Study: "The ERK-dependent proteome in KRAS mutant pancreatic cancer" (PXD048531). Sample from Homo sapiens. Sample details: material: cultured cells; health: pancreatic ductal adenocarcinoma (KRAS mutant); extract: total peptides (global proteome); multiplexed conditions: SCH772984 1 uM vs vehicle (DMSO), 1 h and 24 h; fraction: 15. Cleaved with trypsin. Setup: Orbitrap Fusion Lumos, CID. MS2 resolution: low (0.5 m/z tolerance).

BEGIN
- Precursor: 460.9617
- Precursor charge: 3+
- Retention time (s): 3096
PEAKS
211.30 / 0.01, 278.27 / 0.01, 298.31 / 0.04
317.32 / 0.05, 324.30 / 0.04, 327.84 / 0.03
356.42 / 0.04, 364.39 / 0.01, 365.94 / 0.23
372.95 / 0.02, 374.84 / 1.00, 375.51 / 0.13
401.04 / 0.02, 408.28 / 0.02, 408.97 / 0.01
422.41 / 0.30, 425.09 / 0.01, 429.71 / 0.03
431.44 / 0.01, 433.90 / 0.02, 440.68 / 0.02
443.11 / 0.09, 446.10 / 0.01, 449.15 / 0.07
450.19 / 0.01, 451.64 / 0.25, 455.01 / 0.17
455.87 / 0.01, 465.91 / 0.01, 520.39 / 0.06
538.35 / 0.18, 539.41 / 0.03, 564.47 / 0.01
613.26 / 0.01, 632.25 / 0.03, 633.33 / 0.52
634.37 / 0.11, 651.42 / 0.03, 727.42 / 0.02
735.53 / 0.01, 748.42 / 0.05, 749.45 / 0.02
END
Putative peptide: [+304.2071]-SQIPLSK[+304.2071] (90%) / [+304.2071]-QSLPSLK[+304.2071] (5%)
Molecular formula: C50[13C]14H111N11[15N]4O17
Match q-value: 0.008
Protein match: X-ray repair cross-complementing protein 5 (XRCC5, P13010)
Species: Homo sapiens
Marked peaks, assuming the first:
mz,ion
365.94,b(4)++ or y(4)-H2O++
374.84,y(4)++
422.41,b(5)++
455.01,prec-H2O+++
538.35,y(2)+
539.41,y(2)+ 13C
633.33,b(3)+
634.37,b(3)+ 13C
651.42,y(3)+
748.42,y(4)+
749.45,y(4)+ 13C